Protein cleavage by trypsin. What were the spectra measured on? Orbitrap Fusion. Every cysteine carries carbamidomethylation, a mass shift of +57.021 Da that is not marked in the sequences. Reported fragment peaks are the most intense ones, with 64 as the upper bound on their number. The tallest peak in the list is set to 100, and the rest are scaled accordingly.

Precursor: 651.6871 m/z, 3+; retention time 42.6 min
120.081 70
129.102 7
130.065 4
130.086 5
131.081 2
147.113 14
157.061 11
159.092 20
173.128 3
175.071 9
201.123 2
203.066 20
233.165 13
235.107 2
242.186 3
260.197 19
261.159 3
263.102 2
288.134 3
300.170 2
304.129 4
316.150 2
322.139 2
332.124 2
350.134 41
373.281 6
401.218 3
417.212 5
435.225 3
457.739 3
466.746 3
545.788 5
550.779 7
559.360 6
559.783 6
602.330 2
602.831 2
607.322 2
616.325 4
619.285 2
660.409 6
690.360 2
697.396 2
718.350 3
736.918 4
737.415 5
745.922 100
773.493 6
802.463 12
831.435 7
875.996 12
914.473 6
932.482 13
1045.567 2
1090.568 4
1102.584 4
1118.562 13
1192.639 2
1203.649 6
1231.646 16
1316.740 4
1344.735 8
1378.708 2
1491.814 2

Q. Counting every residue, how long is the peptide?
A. The peptide is 16 residues long.

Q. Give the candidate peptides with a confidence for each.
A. SDFIPYRDSVLTWLLK (0.99)

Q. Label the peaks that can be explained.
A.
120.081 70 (Imm-F)
129.102 7 (y1-H2O)
130.065 4 (?)
130.086 5 (y1-NH3)
131.081 2 (?)
147.113 14 (y1)
157.061 11 (?)
159.092 20 (Imm-W)
173.128 3 (?)
175.071 9 (a2)
201.123 2 (?)
203.066 20 (b2)
233.165 13 (FI-CO internal)
235.107 2 (DF-CO internal)
242.186 3 (y2-H2O)
260.197 19 (y2)
261.159 3 (FI internal)
263.102 2 (DF internal)
288.134 3 (TW internal)
300.170 2 (WL internal)
304.129 4 (?)
316.150 2 (?)
322.139 2 (a3)
332.124 2 (b3-H2O)
350.134 41 (b3)
373.281 6 (y3)
401.218 3 (LTW internal)
417.212 5 (?)
435.225 3 (?)
457.739 3 (?)
466.746 3 (?)
545.788 5 (?)
550.779 7 (?)
559.360 6 (y4)
559.783 6 (?)
602.330 2 (?)
602.831 2 (?)
607.322 2 (?)
616.325 4 (?)
619.285 2 (PYRDS internal)
660.409 6 (y5)
690.360 2 (?)
697.396 2 (y11^2)
718.350 3 (PYRDSV internal)
736.918 4 (y12-H2O^2)
737.415 5 (y12-NH3^2)
745.922 100 (y12^2)
773.493 6 (y6)
802.463 12 (y13^2)
831.435 7 (?)
875.996 12 (y14^2)
914.473 6 (?)
932.482 13 (?)
1045.567 2 (?)
1090.568 4 (?)
1102.584 4 (?)
1118.562 13 (?)
1192.639 2 (?)
1203.649 6 (?)
1231.646 16 (?)
1316.740 4 (?)
1344.735 8 (?)
1378.708 2 (?)
1491.814 2 (?)

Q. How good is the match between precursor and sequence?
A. Computed m/z 651.6875, giving -0.7 ppm error.

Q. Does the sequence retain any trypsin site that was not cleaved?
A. Cleavage was missed after R7, for a total of 1.

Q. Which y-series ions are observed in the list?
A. y1, y2, y3, y4, y5, y6, y11, y12, y13 and y14.

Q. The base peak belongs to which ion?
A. The signal at m/z 745.922 corresponds to y12^2, namely the last 12 residues (PYRDSVLTWLLK), charge 2+.